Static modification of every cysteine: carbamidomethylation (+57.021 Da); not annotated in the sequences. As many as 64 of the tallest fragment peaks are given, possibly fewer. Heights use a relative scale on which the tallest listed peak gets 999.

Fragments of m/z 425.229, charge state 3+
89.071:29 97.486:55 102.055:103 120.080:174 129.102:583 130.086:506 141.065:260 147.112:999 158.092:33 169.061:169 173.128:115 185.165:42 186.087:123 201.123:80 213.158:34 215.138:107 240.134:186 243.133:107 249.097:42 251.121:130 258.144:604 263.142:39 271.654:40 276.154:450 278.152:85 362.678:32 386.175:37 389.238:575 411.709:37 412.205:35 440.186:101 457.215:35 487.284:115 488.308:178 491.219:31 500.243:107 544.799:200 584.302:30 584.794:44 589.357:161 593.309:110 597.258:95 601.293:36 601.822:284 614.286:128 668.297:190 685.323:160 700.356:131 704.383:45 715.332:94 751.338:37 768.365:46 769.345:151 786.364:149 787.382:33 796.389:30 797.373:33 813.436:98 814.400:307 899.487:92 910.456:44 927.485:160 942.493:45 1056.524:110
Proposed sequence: ANDRLDTVIEK
Certainty: high, 99%
Competing matches: none in contention
Formula: C53H92N16O20
Calculated monoisotopic mass: 1272.6674 Da
Intensity explained: 71%
Bond coverage: 10 of 10
Precursor neutral mass: 1272.665 Da
Annotated peaks:
102.055,immonium E
129.102,y1-18
130.086,y1-17
147.112,y1
158.092,a2
169.061,b2-17
173.128,internal TV-28
185.165,internal VI-28
186.087,b2
201.123,internal TV
213.158,internal VI
215.138,internal IE-28
243.133,internal IE
258.144,y2-18
276.154,y2
386.175,internal NDR
389.238,y3
440.186,b4-17
457.215,b4
487.284,y8(2+)
488.308,y4
500.243,internal DRLD
544.799,y9(2+)
589.357,y5
593.309,y10-17(2+)
601.822,y10(2+)
668.297,b6-17
685.323,b6
704.383,y6
768.365,b7-18
769.345,b7-17
786.364,b7

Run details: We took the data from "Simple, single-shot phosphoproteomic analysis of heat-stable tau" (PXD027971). The study covers Macaca mulatta and Rattus norvegicus. The sample: material: dorsolateral prefrontal cortex; time: 25.3 years of age; age group: aged; extract: heat-stable fraction, total lysate (unenriched). Protease for the digest: trypsin. Tandem mass spectra were obtained on Q Exactive.